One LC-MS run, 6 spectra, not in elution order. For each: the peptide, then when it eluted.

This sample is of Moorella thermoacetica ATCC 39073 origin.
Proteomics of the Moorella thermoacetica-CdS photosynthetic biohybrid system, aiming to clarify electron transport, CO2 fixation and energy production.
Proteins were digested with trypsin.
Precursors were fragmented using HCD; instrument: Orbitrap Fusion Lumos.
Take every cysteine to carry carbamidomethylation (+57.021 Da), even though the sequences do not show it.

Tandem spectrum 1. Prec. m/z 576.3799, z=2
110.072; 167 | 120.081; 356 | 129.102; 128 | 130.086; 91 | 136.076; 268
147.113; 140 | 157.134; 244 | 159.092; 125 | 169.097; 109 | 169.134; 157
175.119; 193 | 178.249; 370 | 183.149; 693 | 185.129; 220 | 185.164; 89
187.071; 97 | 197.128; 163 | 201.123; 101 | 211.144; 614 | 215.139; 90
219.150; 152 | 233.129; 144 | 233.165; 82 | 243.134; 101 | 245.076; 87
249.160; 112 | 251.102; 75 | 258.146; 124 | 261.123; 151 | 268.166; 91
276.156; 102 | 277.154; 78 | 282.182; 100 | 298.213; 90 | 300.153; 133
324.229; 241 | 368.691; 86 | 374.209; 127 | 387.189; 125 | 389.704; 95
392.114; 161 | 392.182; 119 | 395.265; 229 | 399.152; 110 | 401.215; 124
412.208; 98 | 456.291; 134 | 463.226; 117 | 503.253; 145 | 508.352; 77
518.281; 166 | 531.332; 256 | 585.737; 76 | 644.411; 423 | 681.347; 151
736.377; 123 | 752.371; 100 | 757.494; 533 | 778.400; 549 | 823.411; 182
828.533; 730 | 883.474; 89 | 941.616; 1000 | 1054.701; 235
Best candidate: PLLALLTALAR
Estimated confidence: 99%
Explained peaks: {"175.119": "y(1)", "531.332": "y(5)", "644.411": "y(6)", "757.494": "y(7)", "828.533": "y(8)", "941.616": "y(9)", "1054.701": "y(10)", "211.144": "b(2)", "324.229": "b(3)", "395.265": "b(4)", "508.352": "b(5)", "183.149": "a(2)", "157.134": "int. LA-CO", "185.129": "int. LA", "197.128": "int. LT-H2O", "215.139": "int. LT", "298.213": "int. LLA"}
Retention time: 106.9 min

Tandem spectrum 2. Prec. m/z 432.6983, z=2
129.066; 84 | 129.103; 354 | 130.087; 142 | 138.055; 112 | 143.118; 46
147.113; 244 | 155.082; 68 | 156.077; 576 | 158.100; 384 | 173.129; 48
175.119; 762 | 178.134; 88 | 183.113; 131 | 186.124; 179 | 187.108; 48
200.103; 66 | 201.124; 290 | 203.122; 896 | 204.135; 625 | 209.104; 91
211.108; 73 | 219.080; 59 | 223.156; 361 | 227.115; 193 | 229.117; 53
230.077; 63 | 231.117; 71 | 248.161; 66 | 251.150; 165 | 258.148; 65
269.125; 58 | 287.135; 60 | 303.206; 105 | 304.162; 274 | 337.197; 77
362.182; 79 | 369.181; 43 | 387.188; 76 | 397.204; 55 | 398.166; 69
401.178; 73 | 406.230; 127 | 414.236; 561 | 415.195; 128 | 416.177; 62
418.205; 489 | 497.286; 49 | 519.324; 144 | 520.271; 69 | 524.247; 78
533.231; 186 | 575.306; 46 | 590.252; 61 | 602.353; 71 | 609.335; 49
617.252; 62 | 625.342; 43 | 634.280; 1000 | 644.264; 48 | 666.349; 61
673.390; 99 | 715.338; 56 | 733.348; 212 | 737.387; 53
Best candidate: MVTDNER
Estimated confidence: 99%
Explained peaks: {"175.119": "y(1)", "304.162": "y(2)", "418.205": "y(3)", "533.231": "y(4)", "634.280": "y(5)", "733.348": "y(6)", "231.117": "b(2)", "287.135": "y(2)-NH3", "401.178": "y(3)-NH3", "617.252": "y(5)-NH3", "715.338": "y(6)-H2O", "203.122": "a(2)"}
Retention time: 11.1 min

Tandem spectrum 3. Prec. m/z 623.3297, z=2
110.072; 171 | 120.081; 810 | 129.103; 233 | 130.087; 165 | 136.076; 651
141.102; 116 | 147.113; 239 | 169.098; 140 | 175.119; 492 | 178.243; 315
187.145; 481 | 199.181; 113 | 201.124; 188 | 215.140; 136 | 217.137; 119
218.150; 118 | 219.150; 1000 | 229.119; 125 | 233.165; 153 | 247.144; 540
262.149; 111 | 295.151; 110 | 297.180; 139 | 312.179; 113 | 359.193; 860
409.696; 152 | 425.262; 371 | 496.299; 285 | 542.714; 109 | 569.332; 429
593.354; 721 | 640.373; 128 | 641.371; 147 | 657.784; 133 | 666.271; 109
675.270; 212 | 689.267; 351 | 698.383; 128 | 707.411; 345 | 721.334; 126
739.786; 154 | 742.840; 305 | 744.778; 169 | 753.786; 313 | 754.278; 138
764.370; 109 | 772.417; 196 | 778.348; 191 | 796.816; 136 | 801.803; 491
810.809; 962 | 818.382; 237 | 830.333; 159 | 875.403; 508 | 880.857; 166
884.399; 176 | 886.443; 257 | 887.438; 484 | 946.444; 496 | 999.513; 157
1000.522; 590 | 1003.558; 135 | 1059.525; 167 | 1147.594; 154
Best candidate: VFIDMAPLPDK
Estimated confidence: 99%
Explained peaks: {"147.113": "y(1)", "359.193": "y(3)", "569.332": "y(5)", "640.373": "y(6)", "886.443": "y(8)", "999.513": "y(9)", "247.144": "b(2)", "129.103": "y(1)-H2O", "130.087": "y(1)-NH3", "312.179": "y(6)-NH3^2", "219.150": "a(2)", "120.081": "Imm-F"}
Retention time: 76.1 min

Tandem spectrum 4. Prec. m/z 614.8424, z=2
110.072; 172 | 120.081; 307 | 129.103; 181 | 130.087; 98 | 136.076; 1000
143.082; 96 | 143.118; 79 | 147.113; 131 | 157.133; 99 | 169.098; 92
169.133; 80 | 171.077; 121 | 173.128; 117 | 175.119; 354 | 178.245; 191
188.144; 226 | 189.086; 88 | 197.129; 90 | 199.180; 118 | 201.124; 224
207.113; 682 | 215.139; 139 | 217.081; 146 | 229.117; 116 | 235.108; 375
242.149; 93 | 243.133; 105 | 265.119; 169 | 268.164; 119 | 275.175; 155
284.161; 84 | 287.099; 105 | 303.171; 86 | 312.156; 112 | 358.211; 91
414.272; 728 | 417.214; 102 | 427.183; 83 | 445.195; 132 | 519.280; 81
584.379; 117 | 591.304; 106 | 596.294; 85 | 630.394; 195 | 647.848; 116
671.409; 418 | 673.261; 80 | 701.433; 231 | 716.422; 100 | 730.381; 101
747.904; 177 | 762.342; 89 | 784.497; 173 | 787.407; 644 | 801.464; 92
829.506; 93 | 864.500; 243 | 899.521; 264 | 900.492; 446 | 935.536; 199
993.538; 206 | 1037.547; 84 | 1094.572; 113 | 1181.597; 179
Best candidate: N[Deamidated]TLDLSAVPAVK
Estimated confidence: 98%
Explained peaks: {"147.113": "y(1)", "414.272": "y(4)", "584.379": "y(6)", "671.409": "y(7)", "784.497": "y(8)", "899.521": "y(9)", "217.081": "b(2)", "445.195": "b(4)", "129.103": "y(1)-H2O", "130.087": "y(1)-NH3", "312.156": "b(3)-H2O", "427.183": "b(4)-H2O", "189.086": "a(2)", "268.164": "int. AVP"}
Retention time: 75.6 min

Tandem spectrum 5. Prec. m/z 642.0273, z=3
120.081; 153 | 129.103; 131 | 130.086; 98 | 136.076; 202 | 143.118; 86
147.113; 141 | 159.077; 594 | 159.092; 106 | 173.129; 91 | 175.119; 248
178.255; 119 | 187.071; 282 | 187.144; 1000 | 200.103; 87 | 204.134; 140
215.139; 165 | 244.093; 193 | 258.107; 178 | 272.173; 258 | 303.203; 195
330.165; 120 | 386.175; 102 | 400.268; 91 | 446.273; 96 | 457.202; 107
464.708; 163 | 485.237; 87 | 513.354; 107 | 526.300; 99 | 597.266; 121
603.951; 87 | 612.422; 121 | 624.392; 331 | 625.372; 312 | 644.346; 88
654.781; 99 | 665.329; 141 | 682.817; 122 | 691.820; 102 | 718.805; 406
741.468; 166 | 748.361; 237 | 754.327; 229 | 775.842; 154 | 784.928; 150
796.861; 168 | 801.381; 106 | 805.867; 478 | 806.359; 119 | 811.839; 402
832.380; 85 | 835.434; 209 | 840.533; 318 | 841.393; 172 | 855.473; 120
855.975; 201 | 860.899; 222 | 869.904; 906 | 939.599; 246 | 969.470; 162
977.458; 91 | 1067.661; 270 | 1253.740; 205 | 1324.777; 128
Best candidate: TIDAAQAWQVVEVLKPR
Estimated confidence: 99%
Explained peaks: {"175.119": "y(1)", "272.173": "y(2)", "400.268": "y(3)", "513.354": "y(4)", "612.422": "y(5)", "741.468": "y(6)", "840.533": "y(7)", "939.599": "y(8)", "1067.661": "y(9)", "1253.740": "y(10)", "1324.777": "y(11)", "855.473": "y(15)^2", "215.139": "b(2)", "330.165": "b(3)", "187.144": "a(2)", "258.107": "int. DAA", "159.092": "Imm-W", "855.975": "y(15)^2 iso1"}
Retention time: 100.0 min

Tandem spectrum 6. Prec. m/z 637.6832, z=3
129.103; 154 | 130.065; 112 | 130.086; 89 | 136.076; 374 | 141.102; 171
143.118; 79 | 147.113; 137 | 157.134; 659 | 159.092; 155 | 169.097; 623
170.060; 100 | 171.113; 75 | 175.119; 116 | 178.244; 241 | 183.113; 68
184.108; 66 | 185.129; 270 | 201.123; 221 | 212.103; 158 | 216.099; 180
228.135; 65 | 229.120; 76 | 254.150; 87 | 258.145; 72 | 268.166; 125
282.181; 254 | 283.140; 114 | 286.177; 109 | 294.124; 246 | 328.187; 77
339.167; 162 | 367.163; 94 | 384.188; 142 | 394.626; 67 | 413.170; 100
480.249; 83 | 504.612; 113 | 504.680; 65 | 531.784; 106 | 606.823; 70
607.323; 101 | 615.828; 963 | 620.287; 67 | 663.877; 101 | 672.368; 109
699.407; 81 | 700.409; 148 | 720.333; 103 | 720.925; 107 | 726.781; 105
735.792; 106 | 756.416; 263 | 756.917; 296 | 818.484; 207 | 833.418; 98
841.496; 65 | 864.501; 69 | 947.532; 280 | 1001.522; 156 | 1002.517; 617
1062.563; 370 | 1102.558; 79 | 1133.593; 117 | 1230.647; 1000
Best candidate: AITNPAIPAN[Deamidated]EGTFRPLK
Estimated confidence: 99%
Explained peaks: {"147.113": "y(1)", "818.484": "y(7)", "947.532": "y(8)", "1062.563": "y(9)", "531.784": "y(9)^2", "1133.593": "y(10)", "1230.647": "y(11)", "615.828": "y(11)^2", "672.368": "y(12)^2", "756.416": "y(14)^2", "185.129": "b(2)", "286.177": "b(3)", "129.103": "y(1)-H2O", "130.086": "y(1)-NH3", "606.823": "y(11)-H2O^2", "268.166": "b(3)-H2O", "480.249": "b(5)-NH3", "157.134": "a(2)", "141.102": "int. PA-CO", "169.097": "int. PA", "184.108": "int. NP-CO", "212.103": "int. NP", "216.099": "int. TN", "282.181": "int. PAI", "283.140": "int. NPA", "384.188": "int. TNPA", "413.170": "int. PAN[Deamidated]E", "607.323": "y(11)-H2O^2 iso1", "756.917": "y(14)^2 iso1"}
Retention time: 62.8 min